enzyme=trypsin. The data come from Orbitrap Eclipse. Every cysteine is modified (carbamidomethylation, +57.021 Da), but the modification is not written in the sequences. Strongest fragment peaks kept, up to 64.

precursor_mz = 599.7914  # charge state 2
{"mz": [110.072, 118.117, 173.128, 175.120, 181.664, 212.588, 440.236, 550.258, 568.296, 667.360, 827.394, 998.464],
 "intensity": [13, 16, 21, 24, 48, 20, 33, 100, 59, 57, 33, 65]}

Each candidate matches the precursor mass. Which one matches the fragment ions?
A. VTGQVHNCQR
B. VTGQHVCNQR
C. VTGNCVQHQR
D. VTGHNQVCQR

Pick C, VTGNCVQHQR. The matched b and y ions number 3 for A, 3 for B, 7 for C and 3 for D.

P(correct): 0.99
Peak assignments: imm. H (110.07); a2 (173.13); y1 (175.12); y3 (440.24); y9^2 (550.26); y4 (568.30); y5 (667.36); y6 (827.39); y8 (998.46)